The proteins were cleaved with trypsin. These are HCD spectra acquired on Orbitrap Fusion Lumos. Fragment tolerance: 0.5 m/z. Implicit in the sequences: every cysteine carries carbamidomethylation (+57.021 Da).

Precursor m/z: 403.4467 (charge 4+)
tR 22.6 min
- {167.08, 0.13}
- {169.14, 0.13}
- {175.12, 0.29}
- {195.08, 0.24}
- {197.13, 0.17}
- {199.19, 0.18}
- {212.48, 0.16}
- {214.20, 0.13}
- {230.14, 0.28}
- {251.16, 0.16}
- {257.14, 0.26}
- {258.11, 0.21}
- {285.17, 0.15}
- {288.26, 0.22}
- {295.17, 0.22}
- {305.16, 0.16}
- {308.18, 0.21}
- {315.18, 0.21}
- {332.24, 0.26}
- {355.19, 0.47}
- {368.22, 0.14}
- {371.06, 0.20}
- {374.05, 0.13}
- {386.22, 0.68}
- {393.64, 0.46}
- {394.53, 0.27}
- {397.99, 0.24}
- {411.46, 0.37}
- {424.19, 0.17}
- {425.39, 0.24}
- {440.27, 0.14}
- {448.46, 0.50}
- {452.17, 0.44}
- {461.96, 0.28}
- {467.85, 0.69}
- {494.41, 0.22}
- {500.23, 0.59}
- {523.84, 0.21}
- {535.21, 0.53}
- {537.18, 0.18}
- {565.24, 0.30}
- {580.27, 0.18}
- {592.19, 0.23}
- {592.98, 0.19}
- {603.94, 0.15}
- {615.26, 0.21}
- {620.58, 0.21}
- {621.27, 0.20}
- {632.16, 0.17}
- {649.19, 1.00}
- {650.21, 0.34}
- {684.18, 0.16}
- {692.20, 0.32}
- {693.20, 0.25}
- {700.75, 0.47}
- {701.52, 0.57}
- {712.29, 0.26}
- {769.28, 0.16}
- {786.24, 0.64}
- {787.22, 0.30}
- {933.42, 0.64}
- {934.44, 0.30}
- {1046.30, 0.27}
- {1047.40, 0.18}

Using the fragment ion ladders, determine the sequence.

The precursor has m/z 403.4467 and charge 4+, which gives a neutral mass of 1609.758 Da.

y series, C-terminal end first, starting from the mass of water plus a proton (19.018):
y1 175.12: +156.10 = R
y2 288.26: +113.14 = L/I
y3 448.46: +160.20 = C(+57.02)
y4 535.21: +86.75 = S
y5 649.19: +113.98 = N
y6 786.24: +137.05 = H
y7 933.42: +147.18 = F
y8 1046.30: +112.88 = L/I
From the end of the y ladder to the whole peptide (MH+): 564.46 = unidentified residues

We read the b series from the N-terminus, starting from a proton (1.007):
b 371.06: +370.05 = unidentified residues
b 565.24: +194.18 = a gap that may be G + H, or P + P (this step gives no order)

These steps get as far as [370.05][194.18]LFHNSCLR, leaving the gaps open. L = Leu or Ile.

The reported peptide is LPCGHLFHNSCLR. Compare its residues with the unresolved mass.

The gap of 370.05 is LPC(+57.02), calculated 370.167.
The gap of 194.18 is GH, calculated 194.080.
The peptide's calculated mass is 1609.761 Da.

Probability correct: 99%
Annotation: {"y1": 175.12, "y2": 288.26, "b3": 371.06, "y6++": 393.64, "y3": 448.46, "y12+++": 500.23, "y8++": 523.84, "y4": 535.21, "b5": 565.24, "y9++": 592.19, "y10++": 621.27, "y5-NH3": 632.16, "y5": 649.19, "y5 isotope": 650.21, "y11++": 700.75, "y6": 786.24, "y6 isotope": 787.22, "y7": 933.42, "y7 isotope": 934.44, "y8": 1046.30, "y8 isotope": 1047.40}